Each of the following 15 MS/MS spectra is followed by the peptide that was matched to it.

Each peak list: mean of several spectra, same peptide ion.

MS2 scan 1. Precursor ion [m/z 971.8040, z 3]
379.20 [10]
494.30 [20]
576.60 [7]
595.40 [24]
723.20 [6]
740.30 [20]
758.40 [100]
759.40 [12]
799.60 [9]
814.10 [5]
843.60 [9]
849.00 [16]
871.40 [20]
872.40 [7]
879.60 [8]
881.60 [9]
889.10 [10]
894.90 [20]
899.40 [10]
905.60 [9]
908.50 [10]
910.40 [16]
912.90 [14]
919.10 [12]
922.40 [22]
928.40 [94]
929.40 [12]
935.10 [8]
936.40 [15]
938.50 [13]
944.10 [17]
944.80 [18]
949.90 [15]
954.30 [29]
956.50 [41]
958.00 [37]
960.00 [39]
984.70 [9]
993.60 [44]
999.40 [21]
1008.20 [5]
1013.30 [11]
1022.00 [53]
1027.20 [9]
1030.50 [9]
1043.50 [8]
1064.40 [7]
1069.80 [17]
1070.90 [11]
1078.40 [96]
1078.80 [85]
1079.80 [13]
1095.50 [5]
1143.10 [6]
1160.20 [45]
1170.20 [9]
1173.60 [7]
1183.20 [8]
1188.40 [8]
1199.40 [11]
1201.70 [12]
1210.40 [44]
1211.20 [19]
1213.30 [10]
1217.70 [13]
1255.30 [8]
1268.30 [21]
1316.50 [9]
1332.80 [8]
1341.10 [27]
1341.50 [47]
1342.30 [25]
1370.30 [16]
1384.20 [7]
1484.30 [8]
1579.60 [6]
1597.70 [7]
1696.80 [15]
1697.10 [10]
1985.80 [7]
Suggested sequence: IVTQSGQEISYDYLVM(ox)AAGIYTDFGR (0.99)
Intensity explained: 64%
Peaks accounted for: {"y3": 379.20, "y4": 494.30, "y5": 595.40, "y6": 758.40, "y7": 871.40, "y8": 928.40, "y9": 999.40, "y11": 1217.70, "y12": 1316.50, "y16 2+": 936.40, "b8": 843.60, "b9": 956.50, "b10": 1043.50, "b14": 1597.70, "b14 2+": 799.60, "b15": 1696.80, "b15 2+": 849.00, "b16 2+": 922.40, "b17 2+": 958.00, "b18": 1985.80, "b18 2+": 993.60, "b19 2+": 1022.00, "b20 2+": 1078.40, "b21 2+": 1160.20, "b22 2+": 1210.40, "b23 2+": 1268.30, "b24 2+": 1341.50, "b25 2+": 1370.30, "y6-H2O": 740.30, "y8-H2O": 910.40, "y18-H2O 2+": 1027.20, "b9-H2O": 938.50, "b18-H2O 2+": 984.70, "b20-H2O 2+": 1069.80, "b22-H2O 2+": 1201.70, "b24-H2O 2+": 1332.80, "y6 isotope": 759.40, "y7 isotope": 872.40, "y8 isotope": 929.40}

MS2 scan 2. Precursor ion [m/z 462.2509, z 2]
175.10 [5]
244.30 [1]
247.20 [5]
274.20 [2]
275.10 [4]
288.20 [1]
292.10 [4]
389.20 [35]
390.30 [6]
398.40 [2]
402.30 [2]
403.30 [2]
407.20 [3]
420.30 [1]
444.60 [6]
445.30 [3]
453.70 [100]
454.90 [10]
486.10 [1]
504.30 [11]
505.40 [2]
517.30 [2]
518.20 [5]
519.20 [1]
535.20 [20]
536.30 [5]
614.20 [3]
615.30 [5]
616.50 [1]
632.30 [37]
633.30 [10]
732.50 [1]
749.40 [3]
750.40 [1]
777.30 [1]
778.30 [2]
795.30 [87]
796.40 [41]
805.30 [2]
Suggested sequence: KYQDTLR (0.99)
Intensity explained: 67%
Peaks accounted for: {"y1": 175.10, "y2": 288.20, "y3": 389.20, "y4": 504.30, "y5": 632.30, "y6": 795.30, "b2": 292.10, "b4": 535.20, "b6": 749.40, "y5-H2O": 614.20, "y5-NH3": 615.30, "b2-NH3": 275.10, "b3-NH3": 403.30, "b4-H2O": 517.30, "b4-NH3": 518.20, "y3 isotope": 390.30, "y4 isotope": 505.40, "b4-NH3 isotope": 519.20, "b4 isotope": 536.30, "y5 isotope": 633.30, "b6 isotope": 750.40, "y6 isotope": 796.40}

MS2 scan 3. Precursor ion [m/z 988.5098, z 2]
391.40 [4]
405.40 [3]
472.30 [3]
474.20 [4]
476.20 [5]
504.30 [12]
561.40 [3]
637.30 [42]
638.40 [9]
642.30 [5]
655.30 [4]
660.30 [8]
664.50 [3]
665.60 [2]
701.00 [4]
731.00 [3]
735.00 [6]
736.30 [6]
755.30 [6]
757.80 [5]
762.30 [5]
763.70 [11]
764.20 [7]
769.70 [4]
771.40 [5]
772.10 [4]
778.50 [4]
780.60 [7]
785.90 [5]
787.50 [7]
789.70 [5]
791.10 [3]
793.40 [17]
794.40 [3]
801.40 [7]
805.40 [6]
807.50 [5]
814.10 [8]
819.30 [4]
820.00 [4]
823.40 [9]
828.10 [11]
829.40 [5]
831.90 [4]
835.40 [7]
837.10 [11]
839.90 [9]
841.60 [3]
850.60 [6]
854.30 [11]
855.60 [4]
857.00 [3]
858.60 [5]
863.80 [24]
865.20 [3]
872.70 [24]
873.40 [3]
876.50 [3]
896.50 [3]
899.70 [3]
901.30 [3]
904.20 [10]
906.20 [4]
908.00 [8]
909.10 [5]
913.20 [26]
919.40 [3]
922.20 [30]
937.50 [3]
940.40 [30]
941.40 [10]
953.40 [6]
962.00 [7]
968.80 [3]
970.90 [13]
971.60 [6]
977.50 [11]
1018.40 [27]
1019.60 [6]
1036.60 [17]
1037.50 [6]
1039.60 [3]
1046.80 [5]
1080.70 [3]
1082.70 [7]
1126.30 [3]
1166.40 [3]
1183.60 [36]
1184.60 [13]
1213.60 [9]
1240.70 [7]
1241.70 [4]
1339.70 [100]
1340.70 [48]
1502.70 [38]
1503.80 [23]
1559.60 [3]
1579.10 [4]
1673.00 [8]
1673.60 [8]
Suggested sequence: NAIVHEVSSVFGVYGIAVD (0.99)
Intensity explained: 57%
Peaks accounted for: {"y5": 474.20, "y6": 637.30, "y7": 736.30, "y8": 793.40, "y9": 940.40, "y10": 1039.60, "y12": 1213.60, "y16 2+": 839.90, "b9": 937.50, "b10": 1036.60, "b11": 1183.60, "b12": 1240.70, "b13": 1339.70, "b14": 1502.70, "b16": 1673.00, "b16 2+": 837.10, "b17 2+": 872.70, "b18 2+": 922.20, "b9-H2O": 919.40, "b10-H2O": 1018.40, "b16-H2O 2+": 828.10, "y6 isotope": 638.40, "y8 isotope": 794.40, "y9 isotope": 941.40, "b10 isotope": 1037.50, "b11 isotope": 1184.60, "b12 isotope": 1241.70, "b13 isotope": 1340.70, "b14 isotope": 1503.80}

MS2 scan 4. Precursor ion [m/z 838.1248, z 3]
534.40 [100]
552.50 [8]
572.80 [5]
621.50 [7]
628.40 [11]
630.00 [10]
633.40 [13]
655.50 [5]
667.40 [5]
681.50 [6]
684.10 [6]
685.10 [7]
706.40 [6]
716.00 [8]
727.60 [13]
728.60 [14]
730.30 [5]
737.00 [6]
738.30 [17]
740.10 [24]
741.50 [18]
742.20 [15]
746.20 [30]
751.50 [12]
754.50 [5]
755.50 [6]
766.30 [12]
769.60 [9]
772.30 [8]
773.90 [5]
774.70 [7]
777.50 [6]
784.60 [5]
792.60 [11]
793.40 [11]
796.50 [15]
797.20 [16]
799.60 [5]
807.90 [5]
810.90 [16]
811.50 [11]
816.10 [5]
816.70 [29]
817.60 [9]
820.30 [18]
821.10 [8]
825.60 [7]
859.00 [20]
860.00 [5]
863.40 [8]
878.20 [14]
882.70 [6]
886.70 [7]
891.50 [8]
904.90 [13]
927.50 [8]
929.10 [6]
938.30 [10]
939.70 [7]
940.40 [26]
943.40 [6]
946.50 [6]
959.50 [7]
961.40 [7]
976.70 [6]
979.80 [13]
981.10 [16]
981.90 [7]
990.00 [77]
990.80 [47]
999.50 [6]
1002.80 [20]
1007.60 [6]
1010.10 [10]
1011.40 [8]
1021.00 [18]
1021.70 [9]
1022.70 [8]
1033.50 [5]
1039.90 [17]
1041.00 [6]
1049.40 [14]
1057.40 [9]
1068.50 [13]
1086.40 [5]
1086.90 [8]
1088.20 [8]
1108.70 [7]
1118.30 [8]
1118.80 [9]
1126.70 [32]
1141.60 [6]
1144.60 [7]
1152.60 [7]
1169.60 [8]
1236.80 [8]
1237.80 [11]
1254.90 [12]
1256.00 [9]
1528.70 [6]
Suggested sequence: LFPGINVSVLTLNSNFYVPVYR (0.99)
Intensity explained: 32%
Peaks accounted for: {"y4": 534.40, "y5": 633.40, "y6": 796.50, "y9": 1144.60, "y10 2+": 630.00, "y12 2+": 737.00, "y15 2+": 886.70, "y20 2+": 1126.70, "b7": 741.50, "b9": 927.50, "b11": 1141.60, "b12": 1254.90, "b13 2+": 685.10, "b16 2+": 859.00, "b18 2+": 990.00, "b20 2+": 1088.20, "b8-NH3": 811.50, "b12-H2O": 1236.80, "b18-H2O 2+": 981.10, "b12 isotope": 1256.00}

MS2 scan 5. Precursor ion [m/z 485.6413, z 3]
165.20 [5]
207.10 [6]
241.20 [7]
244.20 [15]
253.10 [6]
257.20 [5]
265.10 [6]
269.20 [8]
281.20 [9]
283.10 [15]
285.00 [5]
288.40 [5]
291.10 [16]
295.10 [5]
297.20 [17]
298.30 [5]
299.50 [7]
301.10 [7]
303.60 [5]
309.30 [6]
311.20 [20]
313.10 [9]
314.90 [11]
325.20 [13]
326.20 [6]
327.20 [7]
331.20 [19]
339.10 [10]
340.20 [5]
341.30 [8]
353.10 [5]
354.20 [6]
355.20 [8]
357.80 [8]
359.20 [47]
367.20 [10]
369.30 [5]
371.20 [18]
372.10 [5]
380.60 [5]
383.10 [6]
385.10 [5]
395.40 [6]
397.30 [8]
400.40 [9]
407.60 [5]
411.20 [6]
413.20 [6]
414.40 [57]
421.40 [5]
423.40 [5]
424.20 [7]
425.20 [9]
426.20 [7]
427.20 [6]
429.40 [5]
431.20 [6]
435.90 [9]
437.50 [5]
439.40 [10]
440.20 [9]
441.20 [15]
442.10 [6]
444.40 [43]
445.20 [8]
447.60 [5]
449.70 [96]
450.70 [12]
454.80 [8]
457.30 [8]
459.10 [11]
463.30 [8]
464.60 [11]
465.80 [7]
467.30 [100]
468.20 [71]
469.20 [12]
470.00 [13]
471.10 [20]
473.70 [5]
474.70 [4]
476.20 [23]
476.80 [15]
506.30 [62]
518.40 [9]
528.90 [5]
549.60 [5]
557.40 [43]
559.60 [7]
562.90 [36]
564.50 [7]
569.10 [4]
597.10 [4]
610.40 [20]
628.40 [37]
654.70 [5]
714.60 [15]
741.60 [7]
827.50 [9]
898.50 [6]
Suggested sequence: SIRPLFLALIPSK (0.99)
Intensity explained: 36%
Peaks accounted for: {"y3": 331.20, "y4": 444.40, "y5": 557.40, "y6": 628.40, "y6 2+": 314.90, "y7": 741.60, "y7 2+": 371.20, "b6": 714.60, "b7": 827.50, "b7 2+": 414.40, "b8": 898.50, "b8 2+": 449.70, "b9 2+": 506.30, "b10 2+": 562.90, "y6-H2O": 610.40, "y4 isotope": 445.20}

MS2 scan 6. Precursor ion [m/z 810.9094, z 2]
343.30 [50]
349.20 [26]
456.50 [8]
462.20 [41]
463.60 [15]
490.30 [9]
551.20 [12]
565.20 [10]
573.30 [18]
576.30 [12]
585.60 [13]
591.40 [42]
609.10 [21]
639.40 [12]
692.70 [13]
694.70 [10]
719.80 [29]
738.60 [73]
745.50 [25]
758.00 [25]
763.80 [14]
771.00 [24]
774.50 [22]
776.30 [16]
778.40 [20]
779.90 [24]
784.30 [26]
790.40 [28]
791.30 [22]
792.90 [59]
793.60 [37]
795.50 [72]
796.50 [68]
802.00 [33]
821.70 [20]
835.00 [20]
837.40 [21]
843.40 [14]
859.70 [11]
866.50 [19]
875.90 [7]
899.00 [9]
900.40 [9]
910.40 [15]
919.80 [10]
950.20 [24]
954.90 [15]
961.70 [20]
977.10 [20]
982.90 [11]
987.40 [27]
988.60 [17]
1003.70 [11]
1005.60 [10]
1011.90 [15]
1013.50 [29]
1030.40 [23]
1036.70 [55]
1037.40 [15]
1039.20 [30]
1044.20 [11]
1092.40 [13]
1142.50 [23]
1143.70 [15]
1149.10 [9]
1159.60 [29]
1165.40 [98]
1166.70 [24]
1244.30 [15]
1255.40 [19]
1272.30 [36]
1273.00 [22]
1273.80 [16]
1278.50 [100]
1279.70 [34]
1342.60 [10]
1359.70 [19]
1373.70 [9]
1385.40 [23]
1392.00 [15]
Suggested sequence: NDILENLAFELSDK (0.99)
Intensity explained: 38%
Peaks accounted for: {"y3": 349.20, "y4": 462.20, "y5": 591.40, "y6": 738.60, "y9": 1036.70, "y10": 1165.40, "y11": 1278.50, "b3": 343.30, "b4": 456.50, "b9": 1030.40, "b10": 1159.60, "b12": 1359.70, "y5-H2O": 573.30, "b8-NH3": 866.50, "b9-NH3": 1013.50, "b10-NH3": 1142.50, "b12-NH3": 1342.60, "p-H2O 2+": 802.00, "b10-NH3 isotope": 1143.70, "y11 isotope": 1279.70}

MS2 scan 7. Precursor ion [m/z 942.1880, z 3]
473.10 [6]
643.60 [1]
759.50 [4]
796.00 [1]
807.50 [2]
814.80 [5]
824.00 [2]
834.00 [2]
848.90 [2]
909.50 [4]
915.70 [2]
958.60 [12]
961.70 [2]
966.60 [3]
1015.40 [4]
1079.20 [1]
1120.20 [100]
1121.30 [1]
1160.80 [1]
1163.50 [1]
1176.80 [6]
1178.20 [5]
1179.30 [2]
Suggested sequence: Q(pyro)TIFLPLIGLVEPEELHPGDLIGVNK (0.90)
Intensity explained: 86%
Peaks accounted for: {"y14 2+": 759.50, "y15 2+": 824.00, "y18 2+": 958.60, "y19 2+": 1015.40, "y21 2+": 1120.20, "y22 2+": 1176.80, "b4": 473.10, "b8": 909.50, "b9": 966.60, "y15-H2O 2+": 814.80}

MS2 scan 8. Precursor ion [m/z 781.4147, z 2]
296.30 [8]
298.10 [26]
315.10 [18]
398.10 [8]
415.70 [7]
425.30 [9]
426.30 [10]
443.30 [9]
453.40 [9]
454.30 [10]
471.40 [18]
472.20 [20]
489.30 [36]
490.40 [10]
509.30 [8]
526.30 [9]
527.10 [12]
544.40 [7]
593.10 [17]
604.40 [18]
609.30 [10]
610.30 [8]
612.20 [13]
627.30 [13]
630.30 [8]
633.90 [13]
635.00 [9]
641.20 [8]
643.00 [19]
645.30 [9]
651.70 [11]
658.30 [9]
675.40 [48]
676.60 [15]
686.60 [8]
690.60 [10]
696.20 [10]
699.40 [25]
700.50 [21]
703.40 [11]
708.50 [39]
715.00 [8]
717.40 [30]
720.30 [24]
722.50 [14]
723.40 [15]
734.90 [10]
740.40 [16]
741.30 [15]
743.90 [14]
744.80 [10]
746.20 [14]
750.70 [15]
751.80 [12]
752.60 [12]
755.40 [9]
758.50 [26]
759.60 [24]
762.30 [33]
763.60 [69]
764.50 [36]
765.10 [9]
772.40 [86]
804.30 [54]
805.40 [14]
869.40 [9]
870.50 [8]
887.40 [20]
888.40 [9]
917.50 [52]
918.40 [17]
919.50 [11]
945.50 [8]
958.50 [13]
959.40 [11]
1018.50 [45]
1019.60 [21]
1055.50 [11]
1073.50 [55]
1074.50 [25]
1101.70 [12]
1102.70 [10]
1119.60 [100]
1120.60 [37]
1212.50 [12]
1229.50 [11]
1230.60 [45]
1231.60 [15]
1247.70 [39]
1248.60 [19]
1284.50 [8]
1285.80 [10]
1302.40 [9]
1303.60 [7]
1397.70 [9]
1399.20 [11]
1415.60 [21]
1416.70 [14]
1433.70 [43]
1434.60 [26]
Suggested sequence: KWQTTIEADQTIK (0.99)
Intensity explained: 58%
Peaks accounted for: {"y4": 489.30, "y5": 604.40, "y6": 675.40, "y7": 804.30, "y8": 917.50, "y9": 1018.50, "y10": 1119.60, "y11": 1247.70, "y12": 1433.70, "y12 2+": 717.40, "b2": 315.10, "b3": 443.30, "b4": 544.40, "b5": 645.30, "b6": 758.50, "b7": 887.40, "b8": 958.50, "b9": 1073.50, "y6-NH3": 658.30, "y11-NH3": 1230.60, "b2-NH3": 298.10, "b3-H2O": 425.30, "b3-NH3": 426.30, "b4-H2O": 526.30, "b5-H2O": 627.30, "b6-H2O": 740.40, "b7-H2O": 869.40, "b9-H2O": 1055.50, "b12-H2O": 1397.70, "b12 2+ or y12-H2O 2+": 708.50, "p-H2O 2+": 772.40, "y4 isotope": 490.40, "y6 isotope": 676.60, "y7 isotope": 805.40, "b7 isotope": 888.40, "y8 isotope": 918.40, "y9 isotope": 1019.60, "b9 isotope": 1074.50, "y10 isotope": 1120.60, "y11-NH3 isotope": 1231.60, "y11 isotope": 1248.60, "y12 isotope": 1434.60}

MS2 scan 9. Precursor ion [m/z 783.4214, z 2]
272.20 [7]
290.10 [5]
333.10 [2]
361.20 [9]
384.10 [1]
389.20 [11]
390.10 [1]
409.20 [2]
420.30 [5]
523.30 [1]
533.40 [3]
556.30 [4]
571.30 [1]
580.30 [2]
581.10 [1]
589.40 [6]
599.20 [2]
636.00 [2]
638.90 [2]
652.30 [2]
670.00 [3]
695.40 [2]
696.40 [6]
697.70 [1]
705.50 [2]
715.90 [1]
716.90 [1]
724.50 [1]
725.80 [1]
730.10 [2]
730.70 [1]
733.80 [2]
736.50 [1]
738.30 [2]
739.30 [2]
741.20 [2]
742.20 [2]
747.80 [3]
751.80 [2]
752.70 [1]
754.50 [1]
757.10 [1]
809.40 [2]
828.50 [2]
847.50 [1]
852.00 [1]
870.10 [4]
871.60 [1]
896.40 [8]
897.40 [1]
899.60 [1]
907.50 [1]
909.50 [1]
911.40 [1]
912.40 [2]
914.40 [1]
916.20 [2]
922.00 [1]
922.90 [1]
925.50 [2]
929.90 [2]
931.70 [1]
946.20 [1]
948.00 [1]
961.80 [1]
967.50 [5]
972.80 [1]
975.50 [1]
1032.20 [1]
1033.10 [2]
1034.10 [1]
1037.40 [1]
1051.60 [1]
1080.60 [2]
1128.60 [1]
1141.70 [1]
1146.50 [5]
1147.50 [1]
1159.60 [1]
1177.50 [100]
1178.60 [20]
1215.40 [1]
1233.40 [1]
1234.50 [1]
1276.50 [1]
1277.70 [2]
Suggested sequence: MSAVPIASLYLSTGR (0.99)
Intensity explained: 66%
Peaks accounted for: {"y4": 420.30, "y5": 533.40, "y6": 696.40, "y7": 809.40, "y8": 896.40, "y9": 967.50, "y11": 1177.50, "y11 2+": 589.40, "y12 2+": 638.90, "b3": 290.10, "b4": 389.20, "b11": 1146.50, "y11-H2O 2+": 580.30, "b3-H2O": 272.20, "a4": 361.20, "b4 isotope": 390.10, "y8 isotope": 897.40, "b11 isotope": 1147.50, "y11 isotope": 1178.60}

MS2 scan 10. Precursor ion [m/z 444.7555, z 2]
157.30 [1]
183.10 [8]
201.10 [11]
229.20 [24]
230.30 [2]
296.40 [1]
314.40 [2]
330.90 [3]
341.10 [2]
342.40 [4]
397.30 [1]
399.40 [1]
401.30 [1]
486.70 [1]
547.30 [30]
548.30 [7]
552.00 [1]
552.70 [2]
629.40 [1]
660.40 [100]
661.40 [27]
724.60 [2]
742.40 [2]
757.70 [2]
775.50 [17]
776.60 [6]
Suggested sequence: LDITDAIK (0.99)
Intensity explained: 90%
Peaks accounted for: {"y5": 547.30, "y6": 660.40, "y6 2+": 330.90, "y7": 775.50, "b2": 229.20, "b3": 342.40, "b6": 629.40, "b7": 742.40, "b7-H2O": 724.60, "a2": 201.10, "y5 isotope": 548.30, "y6 isotope": 661.40, "y7 isotope": 776.60}

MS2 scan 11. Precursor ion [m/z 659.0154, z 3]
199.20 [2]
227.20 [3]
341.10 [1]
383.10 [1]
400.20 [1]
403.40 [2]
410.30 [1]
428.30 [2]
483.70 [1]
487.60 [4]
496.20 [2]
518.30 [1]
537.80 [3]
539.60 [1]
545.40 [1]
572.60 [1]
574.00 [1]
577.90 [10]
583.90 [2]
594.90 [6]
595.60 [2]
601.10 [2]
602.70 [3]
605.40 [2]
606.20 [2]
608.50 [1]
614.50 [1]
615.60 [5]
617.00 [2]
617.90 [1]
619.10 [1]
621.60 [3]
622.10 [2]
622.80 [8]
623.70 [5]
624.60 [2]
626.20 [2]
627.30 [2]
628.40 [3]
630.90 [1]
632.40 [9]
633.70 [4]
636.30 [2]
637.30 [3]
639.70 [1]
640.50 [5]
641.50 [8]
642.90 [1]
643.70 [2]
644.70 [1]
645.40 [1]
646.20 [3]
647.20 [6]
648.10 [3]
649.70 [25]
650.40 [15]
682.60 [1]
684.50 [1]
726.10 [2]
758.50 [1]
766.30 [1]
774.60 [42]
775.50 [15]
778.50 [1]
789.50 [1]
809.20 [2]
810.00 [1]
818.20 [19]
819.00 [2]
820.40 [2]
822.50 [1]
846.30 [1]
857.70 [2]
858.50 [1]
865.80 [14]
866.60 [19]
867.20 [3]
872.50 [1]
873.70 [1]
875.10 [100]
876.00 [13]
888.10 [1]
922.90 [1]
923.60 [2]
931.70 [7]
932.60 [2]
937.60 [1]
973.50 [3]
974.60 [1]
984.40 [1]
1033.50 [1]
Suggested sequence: ILNSPSYVQPC(cam)VVDAGKK (0.99)
Intensity explained: 45%
Peaks accounted for: {"y9": 973.50, "y11 2+": 601.10, "y13 2+": 726.10, "y14 2+": 774.60, "y15 2+": 818.20, "y16 2+": 875.10, "y17 2+": 931.70, "b2": 227.20, "b4": 428.30, "y16-H2O 2+": 865.80, "y16-H2O 3+": 577.90, "a2": 199.20, "y9 isotope": 974.60}

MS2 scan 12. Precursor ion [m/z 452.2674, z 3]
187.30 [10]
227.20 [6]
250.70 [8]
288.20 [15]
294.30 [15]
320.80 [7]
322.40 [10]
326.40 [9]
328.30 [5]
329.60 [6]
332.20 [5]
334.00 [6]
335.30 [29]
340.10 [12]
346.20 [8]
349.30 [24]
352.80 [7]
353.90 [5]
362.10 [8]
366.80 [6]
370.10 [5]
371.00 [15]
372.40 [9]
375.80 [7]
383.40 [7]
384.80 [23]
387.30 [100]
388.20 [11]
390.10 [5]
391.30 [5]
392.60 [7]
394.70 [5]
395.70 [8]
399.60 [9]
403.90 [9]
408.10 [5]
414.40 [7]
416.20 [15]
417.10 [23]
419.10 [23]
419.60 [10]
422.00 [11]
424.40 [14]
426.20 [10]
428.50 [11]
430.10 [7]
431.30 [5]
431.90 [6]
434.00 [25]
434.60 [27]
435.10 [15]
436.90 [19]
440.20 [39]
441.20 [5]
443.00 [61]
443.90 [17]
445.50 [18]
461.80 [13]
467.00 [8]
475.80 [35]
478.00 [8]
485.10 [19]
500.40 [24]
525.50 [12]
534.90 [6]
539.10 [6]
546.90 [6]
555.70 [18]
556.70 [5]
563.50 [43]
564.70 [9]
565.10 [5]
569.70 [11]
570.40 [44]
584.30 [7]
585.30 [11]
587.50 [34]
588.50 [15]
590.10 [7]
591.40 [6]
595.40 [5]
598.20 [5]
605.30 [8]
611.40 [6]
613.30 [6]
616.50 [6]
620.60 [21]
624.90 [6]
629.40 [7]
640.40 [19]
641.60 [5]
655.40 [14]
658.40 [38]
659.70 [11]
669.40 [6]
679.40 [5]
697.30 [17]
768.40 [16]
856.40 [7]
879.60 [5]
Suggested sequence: LLHM(ox)SVASIVLR (0.99)
Intensity explained: 34%
Peaks accounted for: {"y2": 288.20, "y3": 387.30, "y4": 500.40, "y4 2+": 250.70, "y5": 587.50, "y5 2+": 294.30, "y6": 658.40, "b2": 227.20, "b6": 697.30, "b6 2+": 349.30, "b7": 768.40, "b7 2+": 384.80, "b8 2+": 428.50, "b3-H2O": 346.20, "b6-H2O": 679.40, "b9-H2O 2+": 475.80, "b10-H2O 2+": 525.50, "y5-NH3 or a5": 570.40, "y3 isotope": 388.20, "y5 isotope": 588.50}

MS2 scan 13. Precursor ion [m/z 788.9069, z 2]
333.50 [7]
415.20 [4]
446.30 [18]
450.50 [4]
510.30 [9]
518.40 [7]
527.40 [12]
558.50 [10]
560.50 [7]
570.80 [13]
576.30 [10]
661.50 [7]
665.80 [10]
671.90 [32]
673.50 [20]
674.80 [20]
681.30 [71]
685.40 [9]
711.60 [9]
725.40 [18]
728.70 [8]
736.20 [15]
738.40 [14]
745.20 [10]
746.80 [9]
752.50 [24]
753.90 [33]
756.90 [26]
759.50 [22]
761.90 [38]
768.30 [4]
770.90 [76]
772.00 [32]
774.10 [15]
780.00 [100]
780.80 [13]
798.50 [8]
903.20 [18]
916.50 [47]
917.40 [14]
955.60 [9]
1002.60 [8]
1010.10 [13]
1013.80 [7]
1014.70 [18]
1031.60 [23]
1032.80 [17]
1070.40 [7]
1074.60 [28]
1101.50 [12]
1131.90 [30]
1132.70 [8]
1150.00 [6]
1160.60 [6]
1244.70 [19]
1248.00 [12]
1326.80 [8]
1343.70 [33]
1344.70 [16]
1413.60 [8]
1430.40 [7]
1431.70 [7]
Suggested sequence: SELSEDNKVELVSK (0.99)
Intensity explained: 34%
Peaks accounted for: {"y4": 446.30, "y8": 916.50, "y9": 1031.60, "y10": 1160.60, "y12 2+": 681.30, "b6": 661.50, "b9": 1002.60, "b11": 1244.70, "b12": 1343.70, "b12-NH3": 1326.80, "b13-NH3": 1413.60, "a5": 518.40, "p-H2O 2+": 780.00, "y8 isotope": 917.40, "b12 isotope": 1344.70}

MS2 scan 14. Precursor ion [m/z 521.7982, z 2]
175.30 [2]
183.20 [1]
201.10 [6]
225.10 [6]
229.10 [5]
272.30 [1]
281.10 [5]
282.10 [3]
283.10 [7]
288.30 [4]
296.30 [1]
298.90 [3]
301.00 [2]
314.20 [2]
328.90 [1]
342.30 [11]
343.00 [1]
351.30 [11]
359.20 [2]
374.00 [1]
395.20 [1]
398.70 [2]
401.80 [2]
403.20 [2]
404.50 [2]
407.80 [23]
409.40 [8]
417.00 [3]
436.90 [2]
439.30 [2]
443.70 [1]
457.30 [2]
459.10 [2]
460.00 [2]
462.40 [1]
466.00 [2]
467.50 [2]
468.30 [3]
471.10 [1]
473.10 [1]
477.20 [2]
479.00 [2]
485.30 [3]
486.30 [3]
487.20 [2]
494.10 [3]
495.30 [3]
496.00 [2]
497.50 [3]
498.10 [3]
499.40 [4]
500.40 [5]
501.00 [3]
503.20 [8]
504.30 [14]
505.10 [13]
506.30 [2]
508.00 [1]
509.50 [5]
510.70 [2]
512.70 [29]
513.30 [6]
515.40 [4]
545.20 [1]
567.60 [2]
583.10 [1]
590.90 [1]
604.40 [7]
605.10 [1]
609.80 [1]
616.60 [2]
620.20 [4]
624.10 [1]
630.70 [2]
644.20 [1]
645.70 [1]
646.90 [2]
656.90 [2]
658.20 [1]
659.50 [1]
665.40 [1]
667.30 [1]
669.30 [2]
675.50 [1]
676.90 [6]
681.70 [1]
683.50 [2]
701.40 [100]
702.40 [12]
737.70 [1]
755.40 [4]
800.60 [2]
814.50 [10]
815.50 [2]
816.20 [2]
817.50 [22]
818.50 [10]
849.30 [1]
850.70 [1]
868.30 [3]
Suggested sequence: LDIPSGTAIR (0.99)
Intensity explained: 50%
Peaks accounted for: {"y2": 288.30, "y6": 604.40, "y7": 701.40, "y7 2+": 351.30, "y8": 814.50, "y8 2+": 407.80, "b2": 229.10, "b3": 342.30, "b4": 439.30, "b8": 755.40, "y5-H2O": 499.40, "y5-NH3": 500.40, "y7-H2O": 683.50, "a2": 201.10, "a3": 314.20, "p-H2O 2+": 512.70, "y7 isotope": 702.40, "y8 isotope": 815.50}

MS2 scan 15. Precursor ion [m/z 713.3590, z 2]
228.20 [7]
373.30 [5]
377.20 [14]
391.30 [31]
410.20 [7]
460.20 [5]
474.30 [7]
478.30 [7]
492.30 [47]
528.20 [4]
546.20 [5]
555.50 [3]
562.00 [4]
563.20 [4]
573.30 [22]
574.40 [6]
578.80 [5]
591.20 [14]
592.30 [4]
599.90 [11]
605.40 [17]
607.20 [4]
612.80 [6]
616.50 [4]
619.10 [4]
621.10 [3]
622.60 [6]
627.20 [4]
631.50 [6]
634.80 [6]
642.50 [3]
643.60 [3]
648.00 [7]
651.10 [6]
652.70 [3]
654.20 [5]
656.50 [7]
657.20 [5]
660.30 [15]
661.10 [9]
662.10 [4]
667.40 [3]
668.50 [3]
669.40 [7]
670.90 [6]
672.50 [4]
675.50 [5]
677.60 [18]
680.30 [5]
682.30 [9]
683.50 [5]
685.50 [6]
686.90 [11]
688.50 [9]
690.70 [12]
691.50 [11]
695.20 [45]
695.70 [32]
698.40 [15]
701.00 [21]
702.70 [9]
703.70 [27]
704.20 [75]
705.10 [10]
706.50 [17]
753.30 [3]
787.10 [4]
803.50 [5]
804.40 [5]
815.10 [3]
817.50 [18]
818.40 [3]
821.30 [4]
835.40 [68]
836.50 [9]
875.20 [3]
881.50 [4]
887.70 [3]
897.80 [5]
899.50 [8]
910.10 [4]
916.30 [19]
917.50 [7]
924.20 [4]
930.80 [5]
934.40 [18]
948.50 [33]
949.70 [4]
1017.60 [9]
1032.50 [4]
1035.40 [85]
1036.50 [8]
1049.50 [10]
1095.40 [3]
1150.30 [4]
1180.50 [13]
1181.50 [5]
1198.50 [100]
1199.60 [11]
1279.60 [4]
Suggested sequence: NLYSIETIDTEK (0.99)
Intensity explained: 56%
Peaks accounted for: {"y3": 377.20, "y4": 492.30, "y5": 605.40, "y6": 706.50, "y7": 835.40, "y8": 948.50, "y9": 1035.40, "y10": 1198.50, "y10 2+": 599.90, "b2": 228.20, "b3": 391.30, "b4": 478.30, "b5": 591.20, "b7": 821.30, "b8": 934.40, "b9": 1049.50, "b11": 1279.60, "y4-H2O": 474.30, "y9-H2O": 1017.60, "y10-H2O": 1180.50, "b3-H2O": 373.30, "b4-H2O": 460.20, "b5-H2O": 573.30, "b7-H2O": 803.50, "b7-NH3": 804.40, "b9-NH3": 1032.50, "p-H2O 2+": 704.20, "b5 isotope": 592.30, "y7 isotope": 836.50, "y9 isotope": 1036.50, "y10 isotope": 1199.60}

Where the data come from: Species of origin: Schizosaccharomyces pombe. Fragmentation mode: CID. Low-resolution MS/MS; allow 0.5 m/z on fragment masses.